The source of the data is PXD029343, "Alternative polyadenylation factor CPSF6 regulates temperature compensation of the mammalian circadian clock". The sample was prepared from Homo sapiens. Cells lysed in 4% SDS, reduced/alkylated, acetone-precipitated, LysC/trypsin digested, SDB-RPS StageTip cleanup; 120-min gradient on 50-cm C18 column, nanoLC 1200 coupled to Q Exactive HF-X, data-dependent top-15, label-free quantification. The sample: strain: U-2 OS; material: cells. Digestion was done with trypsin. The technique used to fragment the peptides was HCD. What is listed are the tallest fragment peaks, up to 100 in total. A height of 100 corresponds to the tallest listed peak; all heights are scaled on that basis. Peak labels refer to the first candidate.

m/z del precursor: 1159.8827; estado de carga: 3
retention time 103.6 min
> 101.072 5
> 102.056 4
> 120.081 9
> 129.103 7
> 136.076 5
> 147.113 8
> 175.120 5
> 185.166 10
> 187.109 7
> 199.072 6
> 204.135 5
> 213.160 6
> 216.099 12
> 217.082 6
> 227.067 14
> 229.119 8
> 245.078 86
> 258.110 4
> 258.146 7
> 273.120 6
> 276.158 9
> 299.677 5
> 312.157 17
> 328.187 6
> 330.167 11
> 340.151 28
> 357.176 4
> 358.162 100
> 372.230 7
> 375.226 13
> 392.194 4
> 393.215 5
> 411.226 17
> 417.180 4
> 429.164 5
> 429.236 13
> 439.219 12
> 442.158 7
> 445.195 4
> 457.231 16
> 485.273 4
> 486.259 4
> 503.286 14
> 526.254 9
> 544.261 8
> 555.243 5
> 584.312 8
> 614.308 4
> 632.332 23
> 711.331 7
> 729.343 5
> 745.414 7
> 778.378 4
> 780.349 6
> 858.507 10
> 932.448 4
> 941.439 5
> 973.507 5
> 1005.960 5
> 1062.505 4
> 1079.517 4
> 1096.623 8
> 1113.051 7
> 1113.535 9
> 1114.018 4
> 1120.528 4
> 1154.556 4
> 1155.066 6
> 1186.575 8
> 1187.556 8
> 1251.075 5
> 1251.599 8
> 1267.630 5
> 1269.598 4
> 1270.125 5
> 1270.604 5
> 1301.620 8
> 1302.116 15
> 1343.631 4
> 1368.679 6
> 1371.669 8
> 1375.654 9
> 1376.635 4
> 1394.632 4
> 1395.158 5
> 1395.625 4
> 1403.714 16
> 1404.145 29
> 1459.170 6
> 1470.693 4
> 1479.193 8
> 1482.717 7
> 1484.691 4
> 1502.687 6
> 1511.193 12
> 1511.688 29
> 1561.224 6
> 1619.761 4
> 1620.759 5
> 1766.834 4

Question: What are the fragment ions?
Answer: 147.113 = y1 +K; 276.158 = y2 +E; 375.226 = y3 +V; 503.286 = y4 +Q; 632.332 = y5 +E; 745.414 = y6 +I; 858.507 = y7 +L; 973.507 = y8 +D; 1267.630 = y10 +FM(ox); 1368.679 = y11 +T; 1482.717 = y12 +N; 1619.761 = y13 +H; 1766.834 = y14 +F; 941.439 = y15(2+) +D; 1005.960 = y16(2+) +E; 1062.505 = y17(2+) +I; 1186.575 = y19(2+) +FT; 1251.075 = y20(2+) +E; 1301.620 = y21(2+) +T; 1511.193 = y25(2+); 245.078 = b2 +ED; 358.162 = b3 +L; 457.231 = b4 +V; 544.261 = b5 +S; 729.343 = b7 +QG; 129.103 = y1-H2O; 258.146 = y2-H2O; 485.273 = y4-H2O; 486.259 = y4-NH3; 614.308 = y5-H2O; 932.448 = y15-H2O(2+); 1394.632 = y23-H2O(2+); 1395.158 = y23-NH3(2+); 1459.170 = y24-NH3(2+); 1479.193 = y25-CH4SO(2+); 1502.687 = y25-NH3(2+); 227.067 = b2-H2O; 340.151 = b3-H2O; 439.219 = b4-H2O; 526.254 = b5-H2O; 711.331 = b7-H2O; 102.056 = a1; 217.082 = a2; 330.167 = a3; 429.236 = a4; 185.166 = internal-LV-CO; 187.109 = internal-VS; 213.160 = internal-LV; 216.099 = internal-SQ; 229.119 = internal-DL; 258.110 = internal-EQ; 273.120 = internal-SQG; 328.187 = internal-DLV; 357.176 = internal-EQV; 101.072 = Imm-Q; 120.081 = Imm-F; 1302.116 = y21(2+) M+1; 1511.688 = y25(2+) M+1; 1620.759 = y13 M+1

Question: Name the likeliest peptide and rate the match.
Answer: EDLVSQGFTEFTIEDFHNTFM(ox)DLIEQVEK (99%)